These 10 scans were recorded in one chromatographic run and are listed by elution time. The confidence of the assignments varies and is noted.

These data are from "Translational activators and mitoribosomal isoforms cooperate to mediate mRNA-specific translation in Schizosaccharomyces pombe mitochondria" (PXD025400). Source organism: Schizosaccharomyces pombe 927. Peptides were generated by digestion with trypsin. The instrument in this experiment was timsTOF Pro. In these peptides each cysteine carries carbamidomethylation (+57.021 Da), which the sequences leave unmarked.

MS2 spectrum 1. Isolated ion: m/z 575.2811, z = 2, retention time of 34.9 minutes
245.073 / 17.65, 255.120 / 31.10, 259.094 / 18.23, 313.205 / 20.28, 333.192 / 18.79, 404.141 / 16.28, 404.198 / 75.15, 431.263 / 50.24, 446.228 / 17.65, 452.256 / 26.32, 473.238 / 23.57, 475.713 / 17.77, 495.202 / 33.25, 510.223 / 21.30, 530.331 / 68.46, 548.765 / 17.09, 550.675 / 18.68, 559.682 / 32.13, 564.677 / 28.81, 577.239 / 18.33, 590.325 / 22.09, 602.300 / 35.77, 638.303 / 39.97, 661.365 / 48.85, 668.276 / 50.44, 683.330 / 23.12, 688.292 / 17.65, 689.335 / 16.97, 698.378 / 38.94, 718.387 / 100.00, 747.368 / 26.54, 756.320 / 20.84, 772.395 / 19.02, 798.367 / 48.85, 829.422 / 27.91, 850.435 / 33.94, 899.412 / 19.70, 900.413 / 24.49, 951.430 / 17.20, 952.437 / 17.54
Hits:
#1 ESSQGMVGQVK, 90%
PTMs: none; Formula: C46H80N14O18S; Error: -1.7 ppm; Intensity explained: 24%; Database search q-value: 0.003; Protein's organism: Schizosaccharomyces pombe
Fragment annotation: 431.26: y4; 530.33: y5; 661.37: y6; 718.39: y7; 829.42: y8-NH3

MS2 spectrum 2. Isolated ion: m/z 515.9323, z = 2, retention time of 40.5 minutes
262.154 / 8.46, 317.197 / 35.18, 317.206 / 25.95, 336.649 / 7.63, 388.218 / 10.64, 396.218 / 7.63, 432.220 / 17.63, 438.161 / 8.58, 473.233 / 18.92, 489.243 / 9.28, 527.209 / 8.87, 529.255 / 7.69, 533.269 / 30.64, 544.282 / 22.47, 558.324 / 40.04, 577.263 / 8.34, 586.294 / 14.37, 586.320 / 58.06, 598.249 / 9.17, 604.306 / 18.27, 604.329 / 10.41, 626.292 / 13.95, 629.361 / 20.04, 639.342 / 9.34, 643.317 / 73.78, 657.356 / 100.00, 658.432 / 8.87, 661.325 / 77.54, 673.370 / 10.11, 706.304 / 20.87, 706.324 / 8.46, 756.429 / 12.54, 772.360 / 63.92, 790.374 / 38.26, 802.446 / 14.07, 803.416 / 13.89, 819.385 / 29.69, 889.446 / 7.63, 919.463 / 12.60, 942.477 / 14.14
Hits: no reliable match

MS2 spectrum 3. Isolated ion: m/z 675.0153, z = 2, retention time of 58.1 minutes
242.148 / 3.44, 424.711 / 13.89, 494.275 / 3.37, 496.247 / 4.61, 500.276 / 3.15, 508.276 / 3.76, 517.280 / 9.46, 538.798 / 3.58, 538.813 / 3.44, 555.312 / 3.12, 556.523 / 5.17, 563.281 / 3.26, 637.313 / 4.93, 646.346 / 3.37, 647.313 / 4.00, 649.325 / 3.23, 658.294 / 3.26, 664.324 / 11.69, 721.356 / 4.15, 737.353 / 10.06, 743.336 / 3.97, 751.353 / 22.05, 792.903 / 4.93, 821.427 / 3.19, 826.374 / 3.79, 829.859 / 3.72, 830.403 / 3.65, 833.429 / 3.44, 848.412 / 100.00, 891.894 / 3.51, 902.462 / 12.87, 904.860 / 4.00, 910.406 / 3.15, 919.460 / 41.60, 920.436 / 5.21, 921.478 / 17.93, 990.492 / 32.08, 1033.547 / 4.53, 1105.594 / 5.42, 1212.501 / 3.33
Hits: not identified
Seems to contain ions of: VTKEYDLAIAAPSTTESAR (3+, m/z 675.01): 563.28: y5; 664.32: y6; 751.35: y7; 848.41: y8; 990.49: y10

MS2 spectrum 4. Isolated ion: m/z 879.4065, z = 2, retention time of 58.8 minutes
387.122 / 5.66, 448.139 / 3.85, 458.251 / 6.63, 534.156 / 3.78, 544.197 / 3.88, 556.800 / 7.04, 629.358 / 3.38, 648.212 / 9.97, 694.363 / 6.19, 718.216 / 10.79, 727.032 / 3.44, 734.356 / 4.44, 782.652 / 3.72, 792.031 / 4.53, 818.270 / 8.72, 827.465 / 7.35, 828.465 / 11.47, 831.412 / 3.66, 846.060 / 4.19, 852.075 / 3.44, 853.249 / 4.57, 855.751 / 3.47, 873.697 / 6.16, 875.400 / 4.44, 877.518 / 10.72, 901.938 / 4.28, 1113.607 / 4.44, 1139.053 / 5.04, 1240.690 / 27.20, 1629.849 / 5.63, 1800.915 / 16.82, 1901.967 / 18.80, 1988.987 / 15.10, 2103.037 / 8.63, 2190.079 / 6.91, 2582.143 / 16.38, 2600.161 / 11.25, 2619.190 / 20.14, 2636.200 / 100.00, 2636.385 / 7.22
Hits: unassigned

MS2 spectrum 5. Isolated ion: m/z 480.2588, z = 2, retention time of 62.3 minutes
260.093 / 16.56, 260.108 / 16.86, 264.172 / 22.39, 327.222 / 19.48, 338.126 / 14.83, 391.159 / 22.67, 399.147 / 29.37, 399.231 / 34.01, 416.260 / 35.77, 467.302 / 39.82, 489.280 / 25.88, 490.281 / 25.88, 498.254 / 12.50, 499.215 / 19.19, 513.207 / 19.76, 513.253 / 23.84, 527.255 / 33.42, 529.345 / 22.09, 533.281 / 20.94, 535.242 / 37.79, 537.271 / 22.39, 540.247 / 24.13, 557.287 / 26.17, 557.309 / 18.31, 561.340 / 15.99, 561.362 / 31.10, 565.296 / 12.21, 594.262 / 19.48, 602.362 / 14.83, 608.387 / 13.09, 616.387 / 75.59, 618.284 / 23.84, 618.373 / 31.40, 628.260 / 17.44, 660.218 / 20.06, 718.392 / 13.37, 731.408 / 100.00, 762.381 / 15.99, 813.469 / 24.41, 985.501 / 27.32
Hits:
#1 DIDSLIQR, 85%
PTMs: none; Formula: C40H70N12O15; Error: -5.5 ppm; Intensity explained: 26%; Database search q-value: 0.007; Protein's organism: Schizosaccharomyces pombe
Fragment annotation: 416.26: y3; 529.35: y4; 616.39: y5; 731.41: y6; 399.23: y3-NH3

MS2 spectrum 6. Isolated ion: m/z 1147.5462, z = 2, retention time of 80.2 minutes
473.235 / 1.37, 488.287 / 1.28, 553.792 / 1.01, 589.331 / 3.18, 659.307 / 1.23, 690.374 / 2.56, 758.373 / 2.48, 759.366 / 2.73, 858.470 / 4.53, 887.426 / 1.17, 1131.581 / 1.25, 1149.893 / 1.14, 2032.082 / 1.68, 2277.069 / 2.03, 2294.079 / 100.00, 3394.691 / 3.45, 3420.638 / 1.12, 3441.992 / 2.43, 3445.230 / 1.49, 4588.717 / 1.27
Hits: no confident match

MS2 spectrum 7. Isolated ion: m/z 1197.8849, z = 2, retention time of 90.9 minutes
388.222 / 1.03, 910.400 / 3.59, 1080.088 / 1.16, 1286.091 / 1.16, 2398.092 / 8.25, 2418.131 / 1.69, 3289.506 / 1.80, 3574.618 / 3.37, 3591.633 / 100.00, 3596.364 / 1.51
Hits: no reliable match

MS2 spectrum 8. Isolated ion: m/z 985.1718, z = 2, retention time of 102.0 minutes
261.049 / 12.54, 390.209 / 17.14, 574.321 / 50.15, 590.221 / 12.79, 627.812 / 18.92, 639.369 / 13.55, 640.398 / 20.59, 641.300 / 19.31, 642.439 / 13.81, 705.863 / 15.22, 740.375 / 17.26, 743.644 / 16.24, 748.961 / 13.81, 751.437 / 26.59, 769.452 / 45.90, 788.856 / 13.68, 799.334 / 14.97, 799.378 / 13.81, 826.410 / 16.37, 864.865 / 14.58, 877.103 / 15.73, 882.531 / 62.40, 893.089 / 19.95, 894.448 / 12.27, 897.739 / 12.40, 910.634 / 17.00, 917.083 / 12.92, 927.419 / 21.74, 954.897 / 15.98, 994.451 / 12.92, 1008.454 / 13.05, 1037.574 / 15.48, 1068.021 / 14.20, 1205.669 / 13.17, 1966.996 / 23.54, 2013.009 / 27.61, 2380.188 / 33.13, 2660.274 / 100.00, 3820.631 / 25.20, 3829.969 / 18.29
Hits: unassigned

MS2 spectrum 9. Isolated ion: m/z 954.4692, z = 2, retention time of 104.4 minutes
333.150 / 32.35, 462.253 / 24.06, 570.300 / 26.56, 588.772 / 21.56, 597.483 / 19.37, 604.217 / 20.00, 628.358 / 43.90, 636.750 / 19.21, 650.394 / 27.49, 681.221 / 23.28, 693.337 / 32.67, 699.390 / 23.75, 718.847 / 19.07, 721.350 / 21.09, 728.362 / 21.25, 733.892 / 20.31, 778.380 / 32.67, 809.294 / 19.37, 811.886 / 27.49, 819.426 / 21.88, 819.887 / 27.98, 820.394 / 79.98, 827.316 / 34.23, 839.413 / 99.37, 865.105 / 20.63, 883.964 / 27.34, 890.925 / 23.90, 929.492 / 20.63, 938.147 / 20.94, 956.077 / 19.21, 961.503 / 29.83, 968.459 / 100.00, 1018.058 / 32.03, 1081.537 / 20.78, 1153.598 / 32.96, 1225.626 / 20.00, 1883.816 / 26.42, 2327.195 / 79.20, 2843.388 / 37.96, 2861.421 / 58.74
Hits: unknown

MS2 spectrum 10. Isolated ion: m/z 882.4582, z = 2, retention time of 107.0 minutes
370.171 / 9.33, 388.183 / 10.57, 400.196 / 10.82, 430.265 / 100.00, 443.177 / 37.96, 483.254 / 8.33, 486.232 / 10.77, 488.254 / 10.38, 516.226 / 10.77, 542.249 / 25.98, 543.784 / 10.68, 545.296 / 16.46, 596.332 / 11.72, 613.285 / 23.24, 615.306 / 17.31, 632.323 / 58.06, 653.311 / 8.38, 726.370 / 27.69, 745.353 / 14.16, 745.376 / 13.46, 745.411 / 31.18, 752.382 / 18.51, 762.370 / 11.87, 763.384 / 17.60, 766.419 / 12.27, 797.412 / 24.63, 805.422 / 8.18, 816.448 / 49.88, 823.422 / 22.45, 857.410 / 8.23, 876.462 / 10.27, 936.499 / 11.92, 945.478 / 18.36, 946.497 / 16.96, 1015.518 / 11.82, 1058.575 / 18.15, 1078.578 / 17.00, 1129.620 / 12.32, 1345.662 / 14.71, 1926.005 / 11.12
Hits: unknown